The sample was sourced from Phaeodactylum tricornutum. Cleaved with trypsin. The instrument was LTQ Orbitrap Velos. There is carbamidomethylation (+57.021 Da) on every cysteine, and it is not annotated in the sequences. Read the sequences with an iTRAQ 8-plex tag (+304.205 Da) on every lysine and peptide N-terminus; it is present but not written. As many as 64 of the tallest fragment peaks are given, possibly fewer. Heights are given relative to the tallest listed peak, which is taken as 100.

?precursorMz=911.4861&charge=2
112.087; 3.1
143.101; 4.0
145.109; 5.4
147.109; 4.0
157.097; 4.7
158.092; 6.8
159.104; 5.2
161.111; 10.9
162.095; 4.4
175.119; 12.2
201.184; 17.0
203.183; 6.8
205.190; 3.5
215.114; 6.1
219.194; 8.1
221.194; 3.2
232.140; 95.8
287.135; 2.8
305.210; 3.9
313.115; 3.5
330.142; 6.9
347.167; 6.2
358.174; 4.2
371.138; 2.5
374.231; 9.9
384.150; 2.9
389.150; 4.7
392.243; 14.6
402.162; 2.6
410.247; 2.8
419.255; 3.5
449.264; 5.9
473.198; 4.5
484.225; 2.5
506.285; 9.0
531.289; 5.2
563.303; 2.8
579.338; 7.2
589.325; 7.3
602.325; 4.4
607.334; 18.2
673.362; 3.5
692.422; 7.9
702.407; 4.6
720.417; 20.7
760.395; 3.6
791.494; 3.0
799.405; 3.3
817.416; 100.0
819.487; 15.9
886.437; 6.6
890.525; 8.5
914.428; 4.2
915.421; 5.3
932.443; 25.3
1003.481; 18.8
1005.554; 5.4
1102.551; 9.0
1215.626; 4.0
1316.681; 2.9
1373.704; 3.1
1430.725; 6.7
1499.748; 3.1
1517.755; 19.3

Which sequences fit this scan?
#1 SGGTLVAN(deam)GSAAAIDGR (confident)

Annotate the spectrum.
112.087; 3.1 [immonium R-NH3]
143.101; 4.0 [n/a]
145.109; 5.4 [n/a]
147.109; 4.0 [n/a]
157.097; 4.7 [n/a]
158.092; 6.8 [y1-NH3]
159.104; 5.2 [n/a]
161.111; 10.9 [n/a]
162.095; 4.4 [n/a]
175.119; 12.2 [y1]
201.184; 17.0 [n/a]
203.183; 6.8 [n/a]
205.190; 3.5 [n/a]
215.114; 6.1 [y2-NH3]
219.194; 8.1 [n/a]
221.194; 3.2 [n/a]
232.140; 95.8 [y2]
287.135; 2.8 [internal-GSAA]
305.210; 3.9 [cleaved tag]
313.115; 3.5 [n/a]
330.142; 6.9 [y3-NH3]
347.167; 6.2 [y3]
358.174; 4.2 [n/a]
371.138; 2.5 [n/a]
374.231; 9.9 [n/a]
384.150; 2.9 [n/a]
389.150; 4.7 [n/a]
392.243; 14.6 [b1]
402.162; 2.6 [n/a]
410.247; 2.8 [n/a]
419.255; 3.5 [n/a]
449.264; 5.9 [b2]
473.198; 4.5 [n/a]
484.225; 2.5 [n/a]
506.285; 9.0 [b3]
531.289; 5.2 [y5]
563.303; 2.8 [n/a]
579.338; 7.2 [a4]
589.325; 7.3 [b4-H2O]
602.325; 4.4 [y6]
607.334; 18.2 [b4]
673.362; 3.5 [y7]
692.422; 7.9 [a5]
702.407; 4.6 [b5-H2O]
720.417; 20.7 [b5]
760.395; 3.6 [y8]
791.494; 3.0 [a6]
799.405; 3.3 [y9-H2O]
817.416; 100.0 [y9]
819.487; 15.9 [b6]
886.437; 6.6 [n/a]
890.525; 8.5 [b7]
914.428; 4.2 [y10-H2O]
915.421; 5.3 [y10-NH3]
932.443; 25.3 [y10]
1003.481; 18.8 [y11]
1005.554; 5.4 [b8]
1102.551; 9.0 [y12]
1215.626; 4.0 [y13]
1316.681; 2.9 [y14]
1373.704; 3.1 [y15]
1430.725; 6.7 [y16]
1499.748; 3.1 [n/a]
1517.755; 19.3 [n/a]

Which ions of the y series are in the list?
y1, y2, y3, y5, y6, y7, y8, y9, y10, y11, y12, y13, y14, y15 and y16.

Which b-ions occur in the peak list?
b1, b2, b3, b4, b5, b6, b7 and b8.

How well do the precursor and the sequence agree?
Error +2.3 ppm vs. calculated m/z 911.4840.

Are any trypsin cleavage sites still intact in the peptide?
Missed sites: 0.